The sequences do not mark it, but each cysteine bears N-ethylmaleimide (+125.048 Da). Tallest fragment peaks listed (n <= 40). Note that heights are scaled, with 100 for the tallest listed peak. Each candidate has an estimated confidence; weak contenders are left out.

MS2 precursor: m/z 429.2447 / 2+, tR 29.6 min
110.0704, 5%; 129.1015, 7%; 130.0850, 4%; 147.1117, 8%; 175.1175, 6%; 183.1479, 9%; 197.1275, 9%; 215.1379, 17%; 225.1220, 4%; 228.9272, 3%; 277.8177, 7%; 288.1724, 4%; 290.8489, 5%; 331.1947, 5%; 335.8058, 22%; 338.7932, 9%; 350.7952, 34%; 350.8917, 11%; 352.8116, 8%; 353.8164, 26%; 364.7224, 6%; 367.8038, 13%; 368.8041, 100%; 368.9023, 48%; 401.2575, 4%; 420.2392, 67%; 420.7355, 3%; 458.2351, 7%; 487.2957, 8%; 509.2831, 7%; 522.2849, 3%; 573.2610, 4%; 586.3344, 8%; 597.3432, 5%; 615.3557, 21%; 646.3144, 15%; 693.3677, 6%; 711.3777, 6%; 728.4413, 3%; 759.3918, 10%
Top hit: ELQRPSK
Chance of being right: 99%
Modified residues: none | Calculated mass: 856.4767 Da | Error: -2.1 ppm | Termini: one end was not made by the enzyme | Order not fixed by the main ion series: P5-S6
Identified fragments: 147.11 y1 +K, 331.19 y3 +PS, 487.30 y4 +R, 615.36 y5 +Q, 728.44 y6 +L, 364.72 y6++, 711.38 b6, 129.10 y1-H2O, 130.09 y1-NH3, 597.34 y5-H2O, 225.12 b2-H2O, 509.28 b4-H2O, 693.37 b6-H2O, 215.14 a2, 420.24 precursor-H2O++, 420.74 precursor-NH3++

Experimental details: Species in the dataset: Yarrowia lipolytica and Rhodotorula toruloides. Recorded for this sample: strain: IFO0880; material: cells; method: label-free data-dependent acquisition, Orbitrap Fusion Lumos. The enzyme used for digestion was trypsin. Precursors were fragmented using HCD.